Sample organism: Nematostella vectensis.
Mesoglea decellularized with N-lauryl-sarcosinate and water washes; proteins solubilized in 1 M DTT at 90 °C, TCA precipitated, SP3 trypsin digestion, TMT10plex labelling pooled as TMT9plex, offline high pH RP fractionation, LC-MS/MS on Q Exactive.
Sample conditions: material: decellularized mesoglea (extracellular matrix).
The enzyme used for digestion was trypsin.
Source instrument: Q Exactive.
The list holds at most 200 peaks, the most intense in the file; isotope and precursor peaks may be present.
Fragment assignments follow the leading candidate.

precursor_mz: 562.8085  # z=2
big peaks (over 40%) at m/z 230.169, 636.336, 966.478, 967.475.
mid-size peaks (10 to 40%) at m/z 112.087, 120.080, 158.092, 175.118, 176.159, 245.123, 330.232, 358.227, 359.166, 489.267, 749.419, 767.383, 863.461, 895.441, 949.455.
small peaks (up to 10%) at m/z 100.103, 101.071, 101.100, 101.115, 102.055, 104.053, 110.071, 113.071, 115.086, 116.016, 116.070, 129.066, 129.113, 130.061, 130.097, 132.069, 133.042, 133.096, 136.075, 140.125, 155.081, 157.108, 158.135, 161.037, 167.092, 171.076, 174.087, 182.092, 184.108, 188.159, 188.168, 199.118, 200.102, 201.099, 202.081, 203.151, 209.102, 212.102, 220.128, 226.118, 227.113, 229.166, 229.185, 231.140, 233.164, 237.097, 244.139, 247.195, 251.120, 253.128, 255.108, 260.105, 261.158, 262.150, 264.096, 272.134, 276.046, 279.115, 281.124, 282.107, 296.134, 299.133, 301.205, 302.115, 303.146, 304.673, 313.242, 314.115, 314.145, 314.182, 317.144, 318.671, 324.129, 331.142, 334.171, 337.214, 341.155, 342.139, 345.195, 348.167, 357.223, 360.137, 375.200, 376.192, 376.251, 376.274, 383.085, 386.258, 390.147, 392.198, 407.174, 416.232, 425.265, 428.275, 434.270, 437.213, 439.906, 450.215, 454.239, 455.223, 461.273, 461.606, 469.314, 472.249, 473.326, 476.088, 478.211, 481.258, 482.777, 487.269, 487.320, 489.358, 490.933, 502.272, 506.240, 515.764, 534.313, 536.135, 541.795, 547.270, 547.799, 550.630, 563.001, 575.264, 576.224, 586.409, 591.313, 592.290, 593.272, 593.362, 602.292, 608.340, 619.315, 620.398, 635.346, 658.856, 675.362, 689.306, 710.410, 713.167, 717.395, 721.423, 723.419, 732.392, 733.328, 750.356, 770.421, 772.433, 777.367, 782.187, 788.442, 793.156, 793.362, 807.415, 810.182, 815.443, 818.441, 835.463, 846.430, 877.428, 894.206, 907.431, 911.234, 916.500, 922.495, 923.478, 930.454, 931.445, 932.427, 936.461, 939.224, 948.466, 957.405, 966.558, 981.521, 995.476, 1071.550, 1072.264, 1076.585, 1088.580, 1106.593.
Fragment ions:
175.12	y1
262.15	y2
376.19	y3
767.38	y6
358.23	b1
489.27	b2
636.34	b3
749.42	b4
863.46	b5
157.11	y1-H2O
158.09	y1-NH3
244.14	y2-H2O
245.12	y2-NH3
359.17	y3-NH3
750.36	y6-NH3
619.32	b3-NH3
732.39	b4-NH3
846.43	b5-NH3
330.23	a1
461.27	a2
608.34	a3
721.42	a4
835.46	a5
174.09	int(NS-CO)
202.08	int(NS)
233.16	int(FL-CO)
251.12	int(MF-CO)
261.16	int(FL)
279.12	int(MF)
375.20	int(FLN)
392.20	int(MFL)
506.24	int(MFLN)
101.07	imm(Q)
104.05	imm(M)
112.09	imm(R-NH3)
120.08	imm(F)
129.11	imm(R)
230.17	intact tag
Peptide: [TMT6plex]-QMFLNSR [0.98]
PTMs: a TMT 6/10/11-plex tag on the N-terminus
Chemical formula: C46[13C]4H82N13[15N]O13S
Precursor error: +1.2 ppm
Explained intensity: 52%
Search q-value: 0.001
From protein: VWFA domain-containing protein (NEMVEDRAFT_v1g207953, A7S7E3)
Taxon: Nematostella vectensis
Order not fixed by the main ion series: none